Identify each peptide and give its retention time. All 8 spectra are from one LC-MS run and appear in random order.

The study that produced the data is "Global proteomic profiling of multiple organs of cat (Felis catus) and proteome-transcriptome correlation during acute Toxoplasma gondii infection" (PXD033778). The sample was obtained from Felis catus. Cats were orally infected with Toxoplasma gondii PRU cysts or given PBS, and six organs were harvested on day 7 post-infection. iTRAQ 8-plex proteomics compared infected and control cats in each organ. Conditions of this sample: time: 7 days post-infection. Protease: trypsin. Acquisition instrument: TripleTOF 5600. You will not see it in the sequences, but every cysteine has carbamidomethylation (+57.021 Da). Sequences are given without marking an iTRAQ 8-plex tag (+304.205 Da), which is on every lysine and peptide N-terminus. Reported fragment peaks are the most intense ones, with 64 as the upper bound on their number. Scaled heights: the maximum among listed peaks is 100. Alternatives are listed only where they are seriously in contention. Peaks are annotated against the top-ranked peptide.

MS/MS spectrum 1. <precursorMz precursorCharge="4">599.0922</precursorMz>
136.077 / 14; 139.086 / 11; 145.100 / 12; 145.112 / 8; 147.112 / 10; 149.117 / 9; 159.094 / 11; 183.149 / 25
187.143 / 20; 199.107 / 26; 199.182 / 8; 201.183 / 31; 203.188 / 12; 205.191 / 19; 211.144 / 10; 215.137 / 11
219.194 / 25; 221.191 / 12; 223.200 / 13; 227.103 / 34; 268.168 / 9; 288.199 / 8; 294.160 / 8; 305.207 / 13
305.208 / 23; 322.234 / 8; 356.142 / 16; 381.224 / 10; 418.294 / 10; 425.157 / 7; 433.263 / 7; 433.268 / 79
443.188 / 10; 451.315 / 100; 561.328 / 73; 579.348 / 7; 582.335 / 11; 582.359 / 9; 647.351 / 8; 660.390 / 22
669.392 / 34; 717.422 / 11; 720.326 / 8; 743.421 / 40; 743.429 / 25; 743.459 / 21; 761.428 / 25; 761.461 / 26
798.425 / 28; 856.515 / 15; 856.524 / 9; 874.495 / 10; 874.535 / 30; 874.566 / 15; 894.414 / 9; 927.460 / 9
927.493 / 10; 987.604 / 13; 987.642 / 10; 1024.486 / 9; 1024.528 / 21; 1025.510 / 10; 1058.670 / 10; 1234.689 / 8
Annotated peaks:
451.315 y1 +K
582.359 y2 +M
669.392 y3 +S
798.425 y4 +E
927.460 y5 +E
1024.528 y6 +P
1234.689 y8 +PL
433.268 b1 +Q
561.328 b2 +Q
660.390 b3 +V
761.461 b4 +T
874.535 b5 +I
987.604 b6 +L
1058.670 b7 +A
743.429 b4-H2O
856.524 b5-H2O
183.149 internal PL-CO
187.143 internal TI-CO
199.107 internal TP
211.144 internal PL
215.137 internal TI
227.103 internal PE
356.142 internal PEE
Peptide call: QQVTILATPLPEESMK (prob. 0.99)
Recorded at 37.8 min

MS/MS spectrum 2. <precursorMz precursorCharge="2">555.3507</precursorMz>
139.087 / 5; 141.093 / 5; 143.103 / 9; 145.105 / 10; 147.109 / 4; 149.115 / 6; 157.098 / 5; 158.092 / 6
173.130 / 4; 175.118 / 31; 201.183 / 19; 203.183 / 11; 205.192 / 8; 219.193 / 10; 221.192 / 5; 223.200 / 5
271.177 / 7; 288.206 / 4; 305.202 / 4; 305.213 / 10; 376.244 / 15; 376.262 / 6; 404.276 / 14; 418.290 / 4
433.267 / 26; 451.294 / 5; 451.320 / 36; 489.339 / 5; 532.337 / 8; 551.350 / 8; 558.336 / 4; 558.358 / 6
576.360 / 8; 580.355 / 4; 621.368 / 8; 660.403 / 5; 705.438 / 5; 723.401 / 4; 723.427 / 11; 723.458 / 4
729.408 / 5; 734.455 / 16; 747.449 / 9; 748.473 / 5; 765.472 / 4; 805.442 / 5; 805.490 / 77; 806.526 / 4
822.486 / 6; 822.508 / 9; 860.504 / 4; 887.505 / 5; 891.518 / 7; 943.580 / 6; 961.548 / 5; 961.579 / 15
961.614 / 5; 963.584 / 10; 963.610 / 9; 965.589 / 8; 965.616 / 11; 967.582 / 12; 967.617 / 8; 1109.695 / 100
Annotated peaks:
175.118 y1 +R
288.206 y2 +L
621.368 y5 +SFV
734.455 y6 +L
376.244 b1 +A
489.339 b2 +L
576.360 b3 +S
723.427 b4 +F
822.508 b5 +V
158.092 y1-NH3
271.177 y2-NH3
558.358 b3-H2O
705.438 b4-H2O
1109.695 prec
305.213 cleaved tag
Peptide call: ALSFVLR (prob. 0.90); or ALSVFIR (prob. 0.05)
Recorded at 41.6 min

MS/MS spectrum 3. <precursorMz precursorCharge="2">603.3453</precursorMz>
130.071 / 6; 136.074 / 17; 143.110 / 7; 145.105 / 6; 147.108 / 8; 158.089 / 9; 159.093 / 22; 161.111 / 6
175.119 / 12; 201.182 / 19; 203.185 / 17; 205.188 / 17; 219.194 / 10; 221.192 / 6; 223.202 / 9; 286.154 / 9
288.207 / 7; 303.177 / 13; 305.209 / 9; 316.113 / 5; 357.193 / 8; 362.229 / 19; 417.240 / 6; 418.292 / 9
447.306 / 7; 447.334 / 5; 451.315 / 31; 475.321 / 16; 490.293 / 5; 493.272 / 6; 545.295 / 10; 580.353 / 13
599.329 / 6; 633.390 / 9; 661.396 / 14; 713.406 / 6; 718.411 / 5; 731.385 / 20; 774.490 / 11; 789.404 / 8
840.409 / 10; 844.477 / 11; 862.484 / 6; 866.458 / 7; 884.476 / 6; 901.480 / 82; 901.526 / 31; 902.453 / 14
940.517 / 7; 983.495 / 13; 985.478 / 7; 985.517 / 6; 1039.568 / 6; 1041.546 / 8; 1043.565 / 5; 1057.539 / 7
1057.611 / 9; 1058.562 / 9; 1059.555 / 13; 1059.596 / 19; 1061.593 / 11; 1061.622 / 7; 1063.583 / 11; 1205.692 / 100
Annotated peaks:
175.119 y1 +R
303.177 y3 +AG
545.295 y5 +LE
731.385 y6 +W
844.477 y7 +I
362.229 b1 +G
475.321 b2 +I
661.396 b3 +W
774.490 b4 +L
286.154 y3-NH3
357.193 y6-H2O 2+
633.390 a3
1205.692 prec
159.093 W immonium
305.209 cleaved tag
Peptide call: GIWLEAGR (prob. 0.98)
Recorded at 33.1 min

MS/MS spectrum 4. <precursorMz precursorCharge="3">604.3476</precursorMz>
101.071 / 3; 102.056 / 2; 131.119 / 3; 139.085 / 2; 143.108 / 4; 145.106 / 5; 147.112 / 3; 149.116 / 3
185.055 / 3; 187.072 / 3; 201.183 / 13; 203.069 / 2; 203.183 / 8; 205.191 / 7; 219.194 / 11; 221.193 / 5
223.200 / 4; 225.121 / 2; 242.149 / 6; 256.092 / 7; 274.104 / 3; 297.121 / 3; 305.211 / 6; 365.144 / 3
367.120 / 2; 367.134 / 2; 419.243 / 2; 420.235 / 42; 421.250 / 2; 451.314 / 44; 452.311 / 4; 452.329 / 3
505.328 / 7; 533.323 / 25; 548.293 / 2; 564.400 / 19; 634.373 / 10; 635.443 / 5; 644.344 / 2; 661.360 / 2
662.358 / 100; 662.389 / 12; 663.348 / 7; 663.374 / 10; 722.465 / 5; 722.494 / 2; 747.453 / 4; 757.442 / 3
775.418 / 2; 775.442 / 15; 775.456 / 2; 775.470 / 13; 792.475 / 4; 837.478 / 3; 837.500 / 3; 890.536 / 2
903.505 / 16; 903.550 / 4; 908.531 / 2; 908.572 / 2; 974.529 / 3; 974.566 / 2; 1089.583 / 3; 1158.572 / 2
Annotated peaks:
451.314 y1 +K
564.400 y2 +I
635.443 y3 +A
722.465 y4 +S
837.500 y5 +D
908.531 y6 +A
420.235 b1 +D
533.323 b2 +L
662.358 b3 +E
775.456 b4 +L
903.505 b5 +Q
974.529 b6 +A
1089.583 b7 +D
890.536 y6-H2O
644.344 b3-H2O
757.442 b4-H2O
1158.572 b8-H2O
505.328 a2
634.373 a3
747.453 a4
187.072 internal AD
242.149 internal LQ
256.092 internal ADS-H2O
274.104 internal ADS
101.071 Q immonium
102.056 E immonium
305.211 cleaved tag
Peptide call: DLELQADSAIK (prob. 0.99)
Recorded at 30.8 min

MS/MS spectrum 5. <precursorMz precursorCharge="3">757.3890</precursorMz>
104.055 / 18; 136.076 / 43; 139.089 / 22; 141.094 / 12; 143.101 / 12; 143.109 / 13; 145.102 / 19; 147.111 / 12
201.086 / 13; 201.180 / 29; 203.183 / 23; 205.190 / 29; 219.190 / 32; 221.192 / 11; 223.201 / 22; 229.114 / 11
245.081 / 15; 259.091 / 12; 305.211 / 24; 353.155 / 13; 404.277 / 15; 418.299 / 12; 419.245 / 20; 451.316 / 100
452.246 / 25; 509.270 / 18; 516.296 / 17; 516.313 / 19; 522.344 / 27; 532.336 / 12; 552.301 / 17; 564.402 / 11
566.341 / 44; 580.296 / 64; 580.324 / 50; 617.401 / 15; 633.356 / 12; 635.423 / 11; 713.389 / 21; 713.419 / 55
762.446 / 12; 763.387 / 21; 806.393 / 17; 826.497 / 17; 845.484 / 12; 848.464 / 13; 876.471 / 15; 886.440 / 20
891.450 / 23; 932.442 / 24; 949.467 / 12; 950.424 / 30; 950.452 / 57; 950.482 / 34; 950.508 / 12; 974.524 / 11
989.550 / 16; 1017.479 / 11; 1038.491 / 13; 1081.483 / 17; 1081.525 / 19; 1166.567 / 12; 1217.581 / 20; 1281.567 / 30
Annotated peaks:
451.316 y1 +K
566.341 y2 +D
713.419 y3 +F
826.497 y4 +L
989.550 y5 +Y
452.246 b1 +M(+15.99)
509.270 b2 +G
580.296 b3 +A
806.393 b5 +PE
950.452 b7 +SG
1081.483 b8 +M
1281.567 b10 +AE
932.442 b7-H2O
552.301 a3
104.055 M immonium
136.076 Y immonium
305.211 cleaved tag
Peptide call: M(+15.99)GAPESGMAEYLFDK (prob. 0.90)
Recorded at 40.0 min

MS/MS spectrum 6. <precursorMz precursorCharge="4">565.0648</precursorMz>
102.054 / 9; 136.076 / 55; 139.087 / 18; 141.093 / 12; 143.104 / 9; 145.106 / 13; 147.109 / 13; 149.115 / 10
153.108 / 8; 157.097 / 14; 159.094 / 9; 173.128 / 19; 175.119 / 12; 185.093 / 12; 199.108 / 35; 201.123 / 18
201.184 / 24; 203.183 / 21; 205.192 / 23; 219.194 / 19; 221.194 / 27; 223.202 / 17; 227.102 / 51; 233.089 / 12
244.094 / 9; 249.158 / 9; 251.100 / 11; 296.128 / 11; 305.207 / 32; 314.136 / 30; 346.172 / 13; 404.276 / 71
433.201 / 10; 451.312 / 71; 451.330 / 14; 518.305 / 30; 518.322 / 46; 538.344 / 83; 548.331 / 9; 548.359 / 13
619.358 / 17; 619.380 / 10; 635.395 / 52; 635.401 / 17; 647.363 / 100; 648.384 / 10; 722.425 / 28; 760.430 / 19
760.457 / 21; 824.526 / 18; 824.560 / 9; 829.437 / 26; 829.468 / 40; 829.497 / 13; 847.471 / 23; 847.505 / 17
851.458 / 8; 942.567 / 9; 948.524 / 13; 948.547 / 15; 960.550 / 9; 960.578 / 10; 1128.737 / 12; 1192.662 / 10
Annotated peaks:
451.312 y1 +K
538.344 y2 +S
635.401 y3 +P
722.425 y4 +S
851.458 y5 +E
948.524 y6 +P
404.276 b1 +V
518.322 b2 +N
647.363 b3 +E
760.457 b4 +L
847.471 b5 +S
960.578 b6 +L
829.468 b5-H2O
942.567 b6-H2O
1192.662 b8-H2O
619.380 a3
157.097 internal SP-CO
173.128 internal LS-CO
185.093 internal SP
199.108 internal PE-CO
201.123 internal LS
227.102 internal PE
233.089 internal YS-H2O
251.100 internal YS
102.054 E immonium
136.076 Y immonium
Peptide call: VNELSLYSVPESPSK (prob. 0.99)
Recorded at 36.8 min

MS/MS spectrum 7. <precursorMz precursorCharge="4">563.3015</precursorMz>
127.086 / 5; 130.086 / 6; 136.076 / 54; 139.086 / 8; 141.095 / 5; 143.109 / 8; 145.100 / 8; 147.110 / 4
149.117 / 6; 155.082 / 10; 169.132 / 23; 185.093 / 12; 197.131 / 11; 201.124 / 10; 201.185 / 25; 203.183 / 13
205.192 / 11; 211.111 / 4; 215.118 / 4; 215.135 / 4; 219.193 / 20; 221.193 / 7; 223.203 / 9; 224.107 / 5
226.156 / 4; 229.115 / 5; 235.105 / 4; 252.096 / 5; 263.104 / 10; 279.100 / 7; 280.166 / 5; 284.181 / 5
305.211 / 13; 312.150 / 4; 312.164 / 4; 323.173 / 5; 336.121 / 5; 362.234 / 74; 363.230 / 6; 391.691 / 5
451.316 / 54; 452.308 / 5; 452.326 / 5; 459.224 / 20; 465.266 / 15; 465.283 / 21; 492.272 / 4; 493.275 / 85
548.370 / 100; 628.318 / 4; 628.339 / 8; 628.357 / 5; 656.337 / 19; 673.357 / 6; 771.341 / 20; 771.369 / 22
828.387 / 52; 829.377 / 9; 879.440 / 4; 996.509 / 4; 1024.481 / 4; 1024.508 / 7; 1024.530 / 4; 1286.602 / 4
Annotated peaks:
451.316 y1 +K
548.370 y2 +P
362.234 b1 +G
493.275 b2 +M
656.337 b3 +Y
771.369 b4 +D
828.387 b5 +G
1024.508 b7 +PV
1286.602 b9 +FD
465.283 a2
628.339 a3
996.509 a7
127.086 internal GP-CO
155.082 internal GP
263.104 internal FD
279.100 internal YD
336.121 internal YDG
459.224 internal PVFD
673.357 internal PVFDLT
136.076 Y immonium
305.211 cleaved tag
Peptide call: GMYDGPVFDLTTTPK (prob. 0.99)
Recorded at 39.5 min

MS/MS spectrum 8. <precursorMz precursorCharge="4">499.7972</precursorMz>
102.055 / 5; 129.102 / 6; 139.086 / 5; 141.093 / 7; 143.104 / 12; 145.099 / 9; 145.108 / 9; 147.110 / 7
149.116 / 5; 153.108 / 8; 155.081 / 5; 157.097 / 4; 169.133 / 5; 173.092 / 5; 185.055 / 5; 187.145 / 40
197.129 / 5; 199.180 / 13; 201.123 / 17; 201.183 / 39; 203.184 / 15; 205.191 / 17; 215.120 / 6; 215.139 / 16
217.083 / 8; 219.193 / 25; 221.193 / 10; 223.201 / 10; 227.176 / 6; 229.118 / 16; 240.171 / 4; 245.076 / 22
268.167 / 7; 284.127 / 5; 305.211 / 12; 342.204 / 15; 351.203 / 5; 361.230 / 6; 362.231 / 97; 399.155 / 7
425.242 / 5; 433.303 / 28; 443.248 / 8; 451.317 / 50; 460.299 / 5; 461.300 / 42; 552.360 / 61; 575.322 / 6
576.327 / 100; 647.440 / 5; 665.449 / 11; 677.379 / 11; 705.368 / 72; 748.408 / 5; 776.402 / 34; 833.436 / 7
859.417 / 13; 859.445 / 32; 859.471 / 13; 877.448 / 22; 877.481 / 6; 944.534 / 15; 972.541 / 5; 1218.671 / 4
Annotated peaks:
451.317 y1 +K
552.360 y2 +T
665.449 y3 +L
362.231 b1 +G
461.300 b2 +V
576.327 b3 +D
705.368 b4 +E
776.402 b5 +A
877.448 b6 +T
268.167 y2-NH3 2+
647.440 y3-H2O
859.445 b6-H2O
972.541 b7-H2O
433.303 a2
748.408 a5
155.081 internal AT-H2O
173.092 internal AT
187.145 internal TI-CO
197.129 internal TI-H2O
201.123 internal ID-CO
215.139 internal TI
217.083 internal DE-CO
229.118 internal ID
245.076 internal DE
443.248 internal TIID
102.055 E immonium
305.211 cleaved tag
Peptide call: GVDEATIIDILTK (prob. 0.99)
Recorded at 49.2 min